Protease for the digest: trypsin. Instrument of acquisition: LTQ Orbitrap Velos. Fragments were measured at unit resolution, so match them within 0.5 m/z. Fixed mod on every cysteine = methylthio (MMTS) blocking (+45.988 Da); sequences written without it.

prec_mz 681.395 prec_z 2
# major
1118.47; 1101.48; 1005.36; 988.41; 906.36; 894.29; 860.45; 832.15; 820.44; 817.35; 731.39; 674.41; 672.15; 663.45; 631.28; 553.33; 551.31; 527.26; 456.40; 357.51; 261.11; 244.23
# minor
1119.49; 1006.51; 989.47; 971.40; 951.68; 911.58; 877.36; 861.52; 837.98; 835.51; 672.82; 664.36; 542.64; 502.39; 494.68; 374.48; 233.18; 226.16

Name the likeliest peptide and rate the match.
FLLQEGFAVIPK
Estimated confidence: almost certain, 99%

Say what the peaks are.
1118.47 is b10 | 1005.36 is b9 | 988.41 is y9 | 731.39 is y7 | 860.45 is y8 | 551.31 is y10^2 | 1101.48 is y10 | 244.23 is y2 | 672.15 is p-18^2 | 631.28 is b5 | 527.26 is y5 | 456.40 is y4 | 261.11 is b2 | 674.41 is y6 | 906.36 is b8 | 817.35 is b7-18 | 233.18 is a2 | 1119.49 is b10 isotope | 374.48 is b3 | 494.68 is y9^2 | 835.51 is b7 | 502.39 is b4 | 1006.51 is b9 isotope | 861.52 is y8 isotope | 989.47 is y9 isotope | 971.40 is y9-17 | 226.16 is y2-18

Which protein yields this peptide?
NADP-dependent oxidoreductase domain-containing protein (BEMITA_LOCUS10313, A0A9P0CGJ3), residues 313 to 324.